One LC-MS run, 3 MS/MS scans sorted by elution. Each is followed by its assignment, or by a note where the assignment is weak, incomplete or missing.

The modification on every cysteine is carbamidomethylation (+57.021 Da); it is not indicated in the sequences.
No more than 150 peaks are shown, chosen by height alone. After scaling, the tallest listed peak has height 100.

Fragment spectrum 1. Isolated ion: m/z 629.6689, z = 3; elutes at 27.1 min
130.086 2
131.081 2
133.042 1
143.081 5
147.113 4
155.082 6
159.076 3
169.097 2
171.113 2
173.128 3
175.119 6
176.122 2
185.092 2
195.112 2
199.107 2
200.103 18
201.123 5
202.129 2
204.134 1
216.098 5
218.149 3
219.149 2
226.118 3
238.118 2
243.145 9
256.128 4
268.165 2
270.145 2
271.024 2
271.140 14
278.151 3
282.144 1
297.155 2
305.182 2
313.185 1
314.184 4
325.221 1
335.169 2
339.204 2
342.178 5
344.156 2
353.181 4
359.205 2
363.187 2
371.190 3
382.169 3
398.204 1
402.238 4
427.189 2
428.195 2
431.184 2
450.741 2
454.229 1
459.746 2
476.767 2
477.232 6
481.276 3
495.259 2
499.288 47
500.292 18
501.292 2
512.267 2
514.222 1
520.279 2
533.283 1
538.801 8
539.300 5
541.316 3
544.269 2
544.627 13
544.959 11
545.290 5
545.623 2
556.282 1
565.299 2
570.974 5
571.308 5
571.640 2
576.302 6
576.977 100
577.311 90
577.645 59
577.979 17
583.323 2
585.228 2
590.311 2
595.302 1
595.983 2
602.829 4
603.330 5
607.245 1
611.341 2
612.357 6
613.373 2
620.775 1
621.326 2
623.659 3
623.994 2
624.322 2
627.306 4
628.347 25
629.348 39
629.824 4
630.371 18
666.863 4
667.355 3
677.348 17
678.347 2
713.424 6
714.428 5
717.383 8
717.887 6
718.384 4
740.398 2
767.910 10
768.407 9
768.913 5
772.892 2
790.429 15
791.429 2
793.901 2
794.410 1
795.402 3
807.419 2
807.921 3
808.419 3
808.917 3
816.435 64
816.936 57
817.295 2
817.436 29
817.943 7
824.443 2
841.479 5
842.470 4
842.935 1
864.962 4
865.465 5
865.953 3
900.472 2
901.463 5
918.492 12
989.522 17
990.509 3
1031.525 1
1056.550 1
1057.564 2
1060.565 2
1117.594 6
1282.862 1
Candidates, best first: no confident match

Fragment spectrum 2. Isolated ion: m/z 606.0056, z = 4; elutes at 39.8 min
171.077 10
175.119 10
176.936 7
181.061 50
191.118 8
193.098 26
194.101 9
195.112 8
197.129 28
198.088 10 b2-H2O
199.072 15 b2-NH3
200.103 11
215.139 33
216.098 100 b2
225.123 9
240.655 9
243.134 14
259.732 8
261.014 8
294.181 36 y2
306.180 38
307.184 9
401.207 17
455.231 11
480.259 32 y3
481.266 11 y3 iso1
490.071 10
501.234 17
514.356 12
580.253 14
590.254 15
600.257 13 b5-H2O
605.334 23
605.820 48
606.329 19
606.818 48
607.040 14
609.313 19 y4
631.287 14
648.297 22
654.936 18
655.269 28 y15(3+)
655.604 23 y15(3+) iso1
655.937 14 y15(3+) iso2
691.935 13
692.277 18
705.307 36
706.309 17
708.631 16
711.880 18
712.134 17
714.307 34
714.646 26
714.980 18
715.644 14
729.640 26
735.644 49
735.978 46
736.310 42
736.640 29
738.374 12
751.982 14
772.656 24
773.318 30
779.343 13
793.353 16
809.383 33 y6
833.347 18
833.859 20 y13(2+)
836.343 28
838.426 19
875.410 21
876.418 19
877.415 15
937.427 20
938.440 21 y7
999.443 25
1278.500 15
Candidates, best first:
* SQLECHSDQNM[+15.9949]HQ[+0.9840]AEEWFK (confidence 0.40)
* SQLECHSDQNM[+15.9949]HQAEEWFK as its M+1 isotope (confidence 0.20)
* SQLECHSDQN[+0.9840]M[+15.9949]HQAEEWFK (confidence 0.15)
* SQLECHSDQ[+0.9840]NM[+15.9949]HQAEEWFK (confidence 0.05)
* something unlisted (confidence 0.20)
Organism: Mus musculus

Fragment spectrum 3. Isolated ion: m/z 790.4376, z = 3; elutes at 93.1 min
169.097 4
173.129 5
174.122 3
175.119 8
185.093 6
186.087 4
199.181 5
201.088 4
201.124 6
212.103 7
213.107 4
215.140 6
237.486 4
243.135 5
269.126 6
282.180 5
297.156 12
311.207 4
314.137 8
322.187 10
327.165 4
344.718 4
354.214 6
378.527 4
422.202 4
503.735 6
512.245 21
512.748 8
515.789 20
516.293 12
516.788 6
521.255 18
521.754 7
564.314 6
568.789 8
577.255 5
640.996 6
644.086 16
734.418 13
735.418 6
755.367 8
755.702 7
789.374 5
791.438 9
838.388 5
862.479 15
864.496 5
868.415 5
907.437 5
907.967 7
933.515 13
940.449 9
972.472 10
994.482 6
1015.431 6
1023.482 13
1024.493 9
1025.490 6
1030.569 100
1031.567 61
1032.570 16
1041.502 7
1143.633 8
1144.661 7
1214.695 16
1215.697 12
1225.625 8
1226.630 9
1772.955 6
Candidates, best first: no reliable match

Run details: The sample was obtained from Mus musculus. The study tests a simple gas-curtain device (NanoBlow) that keeps contaminant ions out of the mass spectrometer inlet during nanoLC-MS. A mouse brain tryptic digest was injected repeatedly at two peptide loads to follow contaminant build-up and peptide identifications over many injections. Sample details: material: brain tryptic digest; dose: 100 ng peptide injected. The protease used was trypsin. Spectra were acquired by HCD fragmentation; the instrument was Q Exactive.